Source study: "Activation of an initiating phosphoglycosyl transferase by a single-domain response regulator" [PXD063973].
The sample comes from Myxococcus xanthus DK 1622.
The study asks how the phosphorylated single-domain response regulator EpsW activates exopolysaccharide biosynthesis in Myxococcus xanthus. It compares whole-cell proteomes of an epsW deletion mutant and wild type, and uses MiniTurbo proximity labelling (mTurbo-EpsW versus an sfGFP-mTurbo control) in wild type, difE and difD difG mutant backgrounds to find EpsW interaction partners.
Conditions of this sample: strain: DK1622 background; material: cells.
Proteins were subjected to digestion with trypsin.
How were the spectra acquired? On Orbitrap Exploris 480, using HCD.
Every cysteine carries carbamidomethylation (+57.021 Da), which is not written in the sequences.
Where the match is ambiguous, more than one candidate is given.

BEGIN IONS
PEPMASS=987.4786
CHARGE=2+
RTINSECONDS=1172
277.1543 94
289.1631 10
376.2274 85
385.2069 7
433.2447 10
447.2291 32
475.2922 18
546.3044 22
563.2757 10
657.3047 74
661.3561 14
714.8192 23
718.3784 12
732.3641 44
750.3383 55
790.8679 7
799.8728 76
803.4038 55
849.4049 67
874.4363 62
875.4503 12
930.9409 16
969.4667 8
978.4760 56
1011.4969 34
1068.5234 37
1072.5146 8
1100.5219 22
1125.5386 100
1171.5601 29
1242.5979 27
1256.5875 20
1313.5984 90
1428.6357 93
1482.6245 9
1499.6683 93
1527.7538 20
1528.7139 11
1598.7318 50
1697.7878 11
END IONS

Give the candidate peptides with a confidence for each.
LYVVADGMGGHAAGEVASNR
Est. probability: 0.99

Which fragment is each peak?
- b2, 277.1543
- y2, 289.1631
- b3, 376.2274
- internal VVAD, 385.2069
- internal YVVA, 433.2447
- y4, 447.2291
- b4, 475.2922
- y5, 546.3044
- y12^2+, 563.2757
- y14^2+, 657.3047
- b6, 661.3561
- b15^2+, 714.8192
- b7, 718.3784
- y7, 732.3641
- y16^2+, 750.3383
- b17-18^2+, 790.8679
- b17^2+, 799.8728
- y8, 803.4038
- b8, 849.4049
- y9, 874.4363
- y19^2+, 930.9409
- parent-18^2+, 978.4760
- y10, 1011.4969
- y11, 1068.5234
- b11, 1100.5219
- y12, 1125.5386
- b12, 1171.5601
- b13, 1242.5979
- y13, 1256.5875
- y14, 1313.5984
- b15, 1428.6357
- y16-17, 1482.6245
- y16, 1499.6683
- b16, 1527.7538
- y18, 1697.7878